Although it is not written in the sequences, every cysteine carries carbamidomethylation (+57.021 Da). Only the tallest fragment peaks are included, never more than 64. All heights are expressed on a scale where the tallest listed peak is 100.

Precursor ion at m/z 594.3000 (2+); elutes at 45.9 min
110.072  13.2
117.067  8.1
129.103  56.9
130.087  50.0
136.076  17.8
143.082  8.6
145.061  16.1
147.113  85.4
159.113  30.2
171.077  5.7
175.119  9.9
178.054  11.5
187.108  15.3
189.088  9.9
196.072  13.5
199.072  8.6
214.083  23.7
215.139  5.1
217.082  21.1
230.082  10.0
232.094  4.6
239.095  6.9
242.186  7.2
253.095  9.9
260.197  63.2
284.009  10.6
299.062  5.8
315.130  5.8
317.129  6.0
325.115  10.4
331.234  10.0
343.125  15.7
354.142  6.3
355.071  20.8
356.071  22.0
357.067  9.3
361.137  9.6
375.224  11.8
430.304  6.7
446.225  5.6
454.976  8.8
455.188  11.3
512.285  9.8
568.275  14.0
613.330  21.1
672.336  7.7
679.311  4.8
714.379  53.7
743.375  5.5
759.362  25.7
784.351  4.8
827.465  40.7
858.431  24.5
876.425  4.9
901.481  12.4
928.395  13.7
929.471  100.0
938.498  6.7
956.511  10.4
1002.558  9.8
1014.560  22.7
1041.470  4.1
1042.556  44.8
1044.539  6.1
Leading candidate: GSSELTTHDLK
Estimated probability: 99%
Runners-up: -
PTMs: none; Calculated mass: 1186.5830 Da; Cleavages seen: 9 of 10; Source protein: Partner and localizer of BRCA2 (PALB2, Q86YC2); Position in protein: 269-279; Measured neutral mass: 1186.585 Da
Peak assignments:
| m/z | ion |
|---|---|
| 110.07 | immonium H |
| 117.07 | a2 |
| 129.10 | y1-18 |
| 130.09 | y1-17 |
| 145.06 | b2 |
| 147.11 | y1 |
| 189.09 | int. SE-28 |
| 199.07 | int. SE-18 |
| 214.08 | b3-18 |
| 215.14 | int. LT |
| 217.08 | int. SE |
| 232.09 | b3 |
| 242.19 | y2-18 |
| 253.10 | int. HD |
| 260.20 | y2 |
| 343.13 | b4-18 |
| 354.14 | int. THD |
| 361.14 | b4 |
| 375.22 | y3 |
| 455.19 | int. TTHD |
| 512.29 | y4 |
| 613.33 | y5 |
| 714.38 | y6 |
| 827.47 | y7 |
| 928.40 | b9 |
| 938.50 | y8-18 |
| 956.51 | y8 |

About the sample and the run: Source species: Homo sapiens. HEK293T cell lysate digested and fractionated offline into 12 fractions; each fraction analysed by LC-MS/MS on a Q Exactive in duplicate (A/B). The proteins had been digested by trypsin. MS/MS fragmentation: HCD.